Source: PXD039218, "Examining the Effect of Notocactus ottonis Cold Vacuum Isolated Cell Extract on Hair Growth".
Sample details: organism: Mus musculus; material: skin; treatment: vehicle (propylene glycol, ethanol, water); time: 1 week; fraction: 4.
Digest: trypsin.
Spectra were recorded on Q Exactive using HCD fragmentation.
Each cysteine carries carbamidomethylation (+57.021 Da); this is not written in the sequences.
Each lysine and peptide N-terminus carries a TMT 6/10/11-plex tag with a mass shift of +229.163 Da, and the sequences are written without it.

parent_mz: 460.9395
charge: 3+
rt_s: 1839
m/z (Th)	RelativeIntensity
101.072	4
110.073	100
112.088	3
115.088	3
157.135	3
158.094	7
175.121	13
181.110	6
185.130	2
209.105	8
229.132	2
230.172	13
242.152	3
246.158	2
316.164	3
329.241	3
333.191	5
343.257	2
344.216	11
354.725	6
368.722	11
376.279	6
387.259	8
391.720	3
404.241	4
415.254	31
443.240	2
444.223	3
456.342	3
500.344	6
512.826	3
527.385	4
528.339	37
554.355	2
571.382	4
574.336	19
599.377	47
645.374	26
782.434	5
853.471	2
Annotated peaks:
y1 +R: 175.121
y2 +A: 246.158
y3 +S: 333.191
y5 +LQ: 574.336
y6 +A: 645.374
y7 +H: 782.434
y7^2+: 391.720
y8 +A: 853.471
b1 +N: 344.216
b2 +A: 415.254
b3 +L: 528.339
b4 +A: 599.377
b5^2+ +H: 368.722
b6^2+ +A: 404.241
y1-NH3: 158.094
y2-NH3: 229.132
y3-NH3: 316.164
y4-H2O: 443.240
y4-NH3: 444.223
a2: 387.259
a3: 500.344
a4: 571.382
internal-AL-CO: 157.135
internal-AH-CO: 181.110
internal-AL: 185.130
internal-AH: 209.105
internal-LQ: 242.152
imm. Q: 101.072
imm. H: 110.073
imm. R-NH3: 112.088
cleaved tag: 230.172
Proposed peptides:
- NALAHALQSAR (confidence 99%)
Theoretical neutral mass: 1379.7836 Da | Error: +9.4 ppm | Share of listed intensity explained: 93% | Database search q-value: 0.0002